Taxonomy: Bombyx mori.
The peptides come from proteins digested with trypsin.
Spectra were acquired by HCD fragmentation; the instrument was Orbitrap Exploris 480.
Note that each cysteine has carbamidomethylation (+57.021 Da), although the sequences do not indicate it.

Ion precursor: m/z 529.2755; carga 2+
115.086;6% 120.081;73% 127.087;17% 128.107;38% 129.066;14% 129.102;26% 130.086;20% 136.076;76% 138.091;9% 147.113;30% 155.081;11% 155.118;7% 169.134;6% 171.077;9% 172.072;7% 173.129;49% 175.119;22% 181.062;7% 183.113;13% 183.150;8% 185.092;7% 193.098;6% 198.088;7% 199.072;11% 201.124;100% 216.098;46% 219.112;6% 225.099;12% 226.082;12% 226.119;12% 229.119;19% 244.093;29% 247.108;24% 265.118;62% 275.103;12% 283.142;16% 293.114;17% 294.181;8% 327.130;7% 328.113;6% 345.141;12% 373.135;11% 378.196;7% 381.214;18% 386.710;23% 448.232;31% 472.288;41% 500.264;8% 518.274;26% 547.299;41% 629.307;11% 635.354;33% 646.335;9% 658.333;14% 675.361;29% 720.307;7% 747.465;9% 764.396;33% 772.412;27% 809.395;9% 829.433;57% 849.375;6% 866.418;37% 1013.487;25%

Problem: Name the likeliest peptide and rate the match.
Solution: DLGPQVSWR
Conf.: 99%

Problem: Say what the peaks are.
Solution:
201.124  a2
829.433  y7
547.299  y4
448.232  y3
675.361  y5
772.412  y6
386.710  y6^2
175.119  y1
229.119  b2
283.142  internal GPQ
658.333  y5-NH3
378.196  y6-NH3^2

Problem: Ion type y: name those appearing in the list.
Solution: y1, y3, y4, y5, y6 and y7.

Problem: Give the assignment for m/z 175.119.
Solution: mz=175.119; ion=y1; description=the last residue (R), charge 1+

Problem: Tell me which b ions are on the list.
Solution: b2.